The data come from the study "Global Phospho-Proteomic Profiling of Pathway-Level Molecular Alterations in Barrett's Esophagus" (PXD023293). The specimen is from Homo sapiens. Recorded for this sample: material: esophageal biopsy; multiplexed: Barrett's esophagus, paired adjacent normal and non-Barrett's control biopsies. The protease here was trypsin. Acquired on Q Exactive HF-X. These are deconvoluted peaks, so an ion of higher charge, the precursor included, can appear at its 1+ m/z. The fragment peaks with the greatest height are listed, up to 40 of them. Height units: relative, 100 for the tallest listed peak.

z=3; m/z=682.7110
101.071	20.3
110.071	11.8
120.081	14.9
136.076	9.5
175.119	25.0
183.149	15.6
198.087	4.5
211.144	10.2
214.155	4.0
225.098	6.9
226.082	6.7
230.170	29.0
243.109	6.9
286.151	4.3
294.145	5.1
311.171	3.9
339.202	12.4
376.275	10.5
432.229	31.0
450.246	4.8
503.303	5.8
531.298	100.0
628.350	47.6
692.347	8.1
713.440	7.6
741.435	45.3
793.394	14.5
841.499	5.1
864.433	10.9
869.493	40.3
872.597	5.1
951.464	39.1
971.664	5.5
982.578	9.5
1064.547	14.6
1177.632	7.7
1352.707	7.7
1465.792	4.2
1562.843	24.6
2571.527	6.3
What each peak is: 101.071 imm(Q), 120.081 imm(F), 175.119 y1, 183.149 int PI-CO, 211.144 int PI, 230.170 cleaved tag, 243.109 int NQ, 286.151 y2-NH3, 339.202 int PIQ, 432.229 b2, 450.246 y3, 503.303 a3, 531.298 b3, 628.350 b4, 692.347 y5, 713.440 a5, 741.435 b5, 793.394 y6, 841.499 a6, 864.433 y7, 869.493 b6, 951.464 y8, 982.578 b7, 1064.547 y9, 1177.632 y10
Interpretation: (+229.16)-SDVPIQLLSATNQFQR
Certainty: 99%
Could also be: -
PTMs: a TMT 6/10/11-plex tag on the N-terminus
Elemental formula: C87[13C]4H149N24[15N]O28
Calculated mass: 2045.1108 Da
Matched intensity: 82%
Bond coverage: 12 of 15
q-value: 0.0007
Protein match: Rho guanine nucleotide exchange factor 18 (ARHGEF18, Q6ZSZ5)
Protein positions: 1212-1227
Taxon: Homo sapiens
Observed mass: 2045.111 Da